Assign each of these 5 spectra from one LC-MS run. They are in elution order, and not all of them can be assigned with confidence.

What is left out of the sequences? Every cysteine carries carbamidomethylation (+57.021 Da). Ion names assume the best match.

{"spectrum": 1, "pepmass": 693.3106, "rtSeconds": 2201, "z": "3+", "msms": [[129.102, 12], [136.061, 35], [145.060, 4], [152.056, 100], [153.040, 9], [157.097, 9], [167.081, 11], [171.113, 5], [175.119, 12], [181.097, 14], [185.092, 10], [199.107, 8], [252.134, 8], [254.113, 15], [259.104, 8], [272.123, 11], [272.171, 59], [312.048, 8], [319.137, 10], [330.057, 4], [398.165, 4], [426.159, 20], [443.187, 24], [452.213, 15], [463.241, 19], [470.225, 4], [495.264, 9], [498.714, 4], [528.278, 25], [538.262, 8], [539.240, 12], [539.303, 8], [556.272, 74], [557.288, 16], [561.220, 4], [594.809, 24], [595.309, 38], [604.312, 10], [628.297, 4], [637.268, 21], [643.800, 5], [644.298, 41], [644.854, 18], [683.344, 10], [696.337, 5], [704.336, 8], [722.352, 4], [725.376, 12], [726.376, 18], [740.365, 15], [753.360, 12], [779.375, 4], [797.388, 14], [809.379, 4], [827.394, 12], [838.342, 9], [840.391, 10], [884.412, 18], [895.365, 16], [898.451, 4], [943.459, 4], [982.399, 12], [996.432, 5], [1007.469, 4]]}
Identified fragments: y1+ +R = 175.119, y2+ +P = 272.171, y5+ +PTS[+79.9663] = 637.268, y5++ = 319.137, y8+ +GGS = 838.342, y9+ +G = 895.365, y10+ +S = 982.399, b2+ +PS = 185.092, b3+ +S = 272.123, b5+ +GN = 443.187, b6+ +I = 556.272, b9+ +PSS = 827.394, y7-H3PO4+ = 683.344, y9-H3PO4+ = 797.388, y10-H3PO4+ = 884.412, b2-H2O+ = 167.081, b3-H2O+ = 254.113, b5-NH3+ = 426.159, b6-H2O+ = 538.262, b6-NH3+ = 539.240, b8-H2O+ = 722.352, b9-H2O+ = 809.379, b11-H2O+ = 1007.469, a2+ = 157.097, a6+ = 528.278, int SG = 145.060, int PT-CO = 171.113, int PT-H2O = 181.097, int PT = 199.107, int SGN = 259.104, int PSSPT = 470.225
Assignment: PSSGNIPSSPTASGGGSPTS[+79.9663]PR (0.95)

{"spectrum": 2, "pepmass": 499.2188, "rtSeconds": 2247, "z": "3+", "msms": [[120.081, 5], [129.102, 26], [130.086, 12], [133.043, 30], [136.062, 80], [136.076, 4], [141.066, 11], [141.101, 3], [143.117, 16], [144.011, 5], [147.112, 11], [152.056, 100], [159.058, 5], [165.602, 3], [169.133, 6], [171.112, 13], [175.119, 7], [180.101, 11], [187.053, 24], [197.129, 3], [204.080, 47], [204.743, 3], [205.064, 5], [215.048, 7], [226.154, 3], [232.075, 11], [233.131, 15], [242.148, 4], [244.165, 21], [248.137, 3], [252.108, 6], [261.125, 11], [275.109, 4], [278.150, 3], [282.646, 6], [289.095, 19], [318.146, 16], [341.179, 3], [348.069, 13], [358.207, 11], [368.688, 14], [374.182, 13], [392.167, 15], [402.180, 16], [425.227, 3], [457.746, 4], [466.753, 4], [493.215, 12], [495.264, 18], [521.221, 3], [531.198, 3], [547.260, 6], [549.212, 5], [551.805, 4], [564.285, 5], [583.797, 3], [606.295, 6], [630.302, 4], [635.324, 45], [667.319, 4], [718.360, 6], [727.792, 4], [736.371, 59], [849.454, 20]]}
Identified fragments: y1+ +K = 147.112, y2+ +P = 244.165, y3+ +N = 358.207, y4+ +H = 495.264, y4++ = 248.137, b2+ +CA = 232.075, b3+ +G = 289.095, b4+ +I = 402.180, b5+ +M[+15.9949] = 549.212, y1-H2O+ = 129.102, y1-NH3+ = 130.086, y2-H2O+ = 226.154, y3-NH3+ = 341.179, y5-H3PO4+ = 564.285, y5-H3PO4++ = 282.646, y6-H3PO4+ = 635.324, y7-H3PO4+ = 736.371, y7-H3PO4++ = 368.688, y8-H3PO4+ = 849.454, y8-H3PO4++ = 425.227, y11-H3PO4++ = 583.797, b5-H2O+ = 531.198, a1+ = 133.043, a2+ = 204.080, a4+ = 374.182, a5+ = 521.221, precursor-H2O+++ = 493.215, int GI-CO = 143.117, int GI = 171.112, int IM[+15.9949]-CO = 233.131, int AGI = 242.148, int HN = 252.108, int IM[+15.9949] = 261.125, int GIM[+15.9949] = 318.146
Assignment: CAGIM[+15.9949]ITAS[+79.9663]HNPK (0.99)

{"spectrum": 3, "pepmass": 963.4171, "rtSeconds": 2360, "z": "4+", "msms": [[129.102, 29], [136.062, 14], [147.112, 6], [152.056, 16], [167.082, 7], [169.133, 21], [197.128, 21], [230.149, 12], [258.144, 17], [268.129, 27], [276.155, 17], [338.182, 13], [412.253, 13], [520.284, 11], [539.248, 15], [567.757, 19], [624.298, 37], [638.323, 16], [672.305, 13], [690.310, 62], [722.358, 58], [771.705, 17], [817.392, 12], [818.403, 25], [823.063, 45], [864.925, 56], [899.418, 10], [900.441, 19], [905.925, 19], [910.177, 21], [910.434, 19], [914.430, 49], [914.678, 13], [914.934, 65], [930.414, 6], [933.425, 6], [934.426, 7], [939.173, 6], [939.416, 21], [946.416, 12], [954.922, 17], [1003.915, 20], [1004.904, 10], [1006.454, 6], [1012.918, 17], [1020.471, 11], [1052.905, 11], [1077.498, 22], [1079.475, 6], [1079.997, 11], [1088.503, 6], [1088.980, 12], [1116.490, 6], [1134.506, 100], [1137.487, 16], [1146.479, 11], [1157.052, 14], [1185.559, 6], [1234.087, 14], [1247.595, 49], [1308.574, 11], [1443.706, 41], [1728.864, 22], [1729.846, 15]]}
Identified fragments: y1+ +K = 147.112, y2+ +E = 276.155, y6+ = 690.310, y7+ +K = 818.403, y8+ +D = 933.425, y9+ +S = 1020.471, y10+ +G = 1077.498, y10++ = 539.248, y11+ +G = 1134.506, y11++ = 567.757, y12+ +I = 1247.595, y12++ = 624.298, y14+ +PV = 1443.706, y14++ = 722.358, y17+ +PST = 1728.864, y17++ = 864.925, y18++ +A = 900.441, y24++ = 1157.052, y24+++ = 771.705, y25++ +G = 1185.559, y26++ +P = 1234.087, y26+++ = 823.063, b2+ +KT = 230.149, b5+ +S[+79.9663]IK = 638.323, y1-H2O+ = 129.102, y2-H2O+ = 258.144, y6-H2O+ = 672.305, y11-H2O+ = 1116.490, y27-H2O++ = 1308.574, b4-H3PO4+ = 412.253, b20-H3PO4++ = 1012.918, b20-H2O++ = 1052.905, int PV-CO = 169.133, int PV = 197.128, y8+ 13C = 934.426
Assignment: KTS[+79.9663]IKSHMS[+79.9663]GS[+79.9663]PGPGGSNTAPSTPVIGGSDKPGMEEK (0.45); else KTS[+79.9663]IKS[+79.9663]HMSGS[+79.9663]PGPGGSNTAPSTPVIGGSDKPGMEEK (0.25); else KTSIKS[+79.9663]HMS[+79.9663]GS[+79.9663]PGPGGSNTAPSTPVIGGSDKPGMEEK (0.10); else KTS[+79.9663]IKS[+79.9663]HMS[+79.9663]GSPGPGGSNTAPSTPVIGGSDKPGMEEK (0.10)
Same sequence; the site is what is uncertain.

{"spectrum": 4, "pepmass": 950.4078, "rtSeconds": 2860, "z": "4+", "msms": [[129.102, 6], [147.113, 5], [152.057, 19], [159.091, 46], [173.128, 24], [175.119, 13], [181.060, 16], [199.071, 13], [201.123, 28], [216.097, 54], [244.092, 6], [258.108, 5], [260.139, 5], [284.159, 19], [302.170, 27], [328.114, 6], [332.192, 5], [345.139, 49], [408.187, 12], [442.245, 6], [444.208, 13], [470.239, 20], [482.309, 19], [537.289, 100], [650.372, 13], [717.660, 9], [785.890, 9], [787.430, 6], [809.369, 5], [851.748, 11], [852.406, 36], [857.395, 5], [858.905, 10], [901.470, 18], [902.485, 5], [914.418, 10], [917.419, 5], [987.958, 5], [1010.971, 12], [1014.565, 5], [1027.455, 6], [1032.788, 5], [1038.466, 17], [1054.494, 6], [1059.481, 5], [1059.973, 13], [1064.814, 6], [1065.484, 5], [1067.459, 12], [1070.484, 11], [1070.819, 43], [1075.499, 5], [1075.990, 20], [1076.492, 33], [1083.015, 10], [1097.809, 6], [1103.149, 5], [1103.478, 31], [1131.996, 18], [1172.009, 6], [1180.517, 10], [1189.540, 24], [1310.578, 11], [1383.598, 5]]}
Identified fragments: y1+ +R = 175.119, y4+ +PHQ = 537.289, y5+ +I = 650.372, y6+ +H = 787.430, y7+ +N = 901.470, y8+ +I = 1014.565, y12++ = 809.369, y13++ +V = 858.905, y17++ = 1059.973, y19++ +GS = 1131.996, b2+ +SQ = 216.097, b3+ +E = 345.139, b4+ +V = 444.208, y14-H2O++ = 914.418, y20-NH3++ = 1180.517, b2-NH3+ = 199.071, b3-NH3+ = 328.114, int TV-CO = 173.128, int TV = 201.123, int EN = 244.092, int QE = 258.108
Assignment: SQEVSSTSNQENENGSGSEEVCY[+79.9663]TVINHIPHQR selected as M+2 (0.35); else SQEVSSTSNQENENGSGSEEVCYT[+79.9663]VINHIPHQR selected as M+2 (0.30); else SQEVSSTSNQENEN[+0.9840]GSGSEEVCY[+79.9663]TVINHIPHQR selected as M+1 (0.15); else SQEVSSTSN[+0.9840]QENENGSGSEEVCY[+79.9663]TVINHIPHQR selected as M+1 (0.10)

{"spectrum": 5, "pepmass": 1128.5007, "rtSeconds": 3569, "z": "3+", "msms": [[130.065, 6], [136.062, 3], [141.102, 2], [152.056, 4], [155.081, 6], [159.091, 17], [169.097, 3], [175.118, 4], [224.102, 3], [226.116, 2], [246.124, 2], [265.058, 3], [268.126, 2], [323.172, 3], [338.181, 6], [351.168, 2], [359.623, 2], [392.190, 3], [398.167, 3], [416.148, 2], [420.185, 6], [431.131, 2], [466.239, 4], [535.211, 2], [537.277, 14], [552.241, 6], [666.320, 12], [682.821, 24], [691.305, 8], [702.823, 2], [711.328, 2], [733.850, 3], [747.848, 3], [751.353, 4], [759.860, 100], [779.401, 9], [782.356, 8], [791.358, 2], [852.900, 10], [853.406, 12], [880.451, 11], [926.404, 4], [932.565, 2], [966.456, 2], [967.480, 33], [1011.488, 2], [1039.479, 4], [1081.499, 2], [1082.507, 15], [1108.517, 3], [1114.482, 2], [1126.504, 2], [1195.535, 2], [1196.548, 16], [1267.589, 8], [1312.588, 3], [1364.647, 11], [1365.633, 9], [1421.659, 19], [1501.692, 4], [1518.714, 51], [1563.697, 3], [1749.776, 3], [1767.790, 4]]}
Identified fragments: y1+ +R = 175.118, y2+ +Y = 338.181, y3+ +Q = 466.239, y4+ +A = 537.277, y5+ +E = 666.320, y6+ +L = 779.401, y7+ +T = 880.451, y8+ +S = 967.480, y9+ +D = 1082.507, y10+ +N = 1196.548, y11+ +A = 1267.589, y12+ +P = 1364.647, y12++ = 682.821, y13+ +G = 1421.659, y13++ = 711.328, y14+ +P = 1518.714, y14++ = 759.860, y15++ +W = 852.900, y19++ = 1114.482, y13-NH3++ = 702.823, y14-NH3+ = 1501.692, y14-NH3++ = 751.353, b3-H2O+ = 268.126, b9-H2O+ = 966.456, b10-H2O+ = 1081.499, b13-H2O++ = 691.305, b14-H2O++ = 747.848, b15-H3PO4++ = 791.358, b16-H3PO4+ = 1767.790, int PA-CO = 141.102, int PG = 155.081, int PA = 169.097, int GPA = 226.116, int PGPA = 323.172, int PAND = 398.167, int PGPAND = 552.241, imm W = 159.091, y15++ 13C = 853.406
Assignment: SPTTSPIYHN[+0.9840]GQDLS[+79.9663]WPGPANDSTLEAQYR (0.85)

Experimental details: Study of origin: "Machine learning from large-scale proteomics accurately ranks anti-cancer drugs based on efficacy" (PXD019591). The sample is from Homo sapiens. Urea lysis, trypsin digestion, Oasis HLB desalting, TiO2 phosphopeptide enrichment; LC-MS/MS on Dionex UltiMate 3000 with Q Exactive Plus, 60 min gradient, data-dependent HCD acquisition. Experimental condition: material: cancer cell line. The proteins were cleaved with trypsin. Spectra were recorded on Q Exactive Plus using HCD fragmentation.